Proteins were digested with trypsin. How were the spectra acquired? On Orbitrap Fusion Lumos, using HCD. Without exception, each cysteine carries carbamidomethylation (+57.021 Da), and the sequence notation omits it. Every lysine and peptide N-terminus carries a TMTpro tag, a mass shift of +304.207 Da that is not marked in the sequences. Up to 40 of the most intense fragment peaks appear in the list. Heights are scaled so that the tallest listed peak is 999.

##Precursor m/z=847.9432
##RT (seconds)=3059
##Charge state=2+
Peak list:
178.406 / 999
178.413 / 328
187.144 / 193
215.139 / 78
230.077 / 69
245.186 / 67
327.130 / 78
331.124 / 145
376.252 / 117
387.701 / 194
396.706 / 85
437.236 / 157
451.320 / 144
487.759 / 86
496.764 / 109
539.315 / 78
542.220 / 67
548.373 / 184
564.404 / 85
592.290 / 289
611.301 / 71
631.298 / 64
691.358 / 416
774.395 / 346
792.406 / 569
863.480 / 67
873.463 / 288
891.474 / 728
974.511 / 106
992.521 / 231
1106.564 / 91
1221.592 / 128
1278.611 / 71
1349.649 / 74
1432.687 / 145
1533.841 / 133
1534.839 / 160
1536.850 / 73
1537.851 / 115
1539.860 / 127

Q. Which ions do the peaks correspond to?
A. 187.144 -> int(TI-CO) | 215.139 -> int(TI) | 230.077 -> int(ND) | 245.186 -> y_2 | 331.124 -> int(TND) | 592.290 -> b_3 | 691.358 -> b_4 | 774.395 -> b_5-H2O | 792.406 -> b_5 | 863.480 -> a_6 | 873.463 -> b_6-H2O | 891.474 -> b_6 | 974.511 -> b_7-H2O | 992.521 -> b_7 | 1106.564 -> b_8 | 1221.592 -> b_9 | 1278.611 -> b_10 | 1349.649 -> b_11 | 1432.687 -> b_12-H2O

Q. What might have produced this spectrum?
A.
  DGDVTVTNDGATIL	confident, 99%

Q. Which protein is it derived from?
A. T-complex protein 1 subunit epsilon (CCT5, P48643), residues 65 to 78.

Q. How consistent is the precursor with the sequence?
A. The calculated m/z comes out at 847.9420, for an error of +1.4 ppm.

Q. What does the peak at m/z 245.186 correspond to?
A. The peak at m/z 245.186 is y_2: the last 2 residues (IL), charge 1+.

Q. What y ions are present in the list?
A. y2.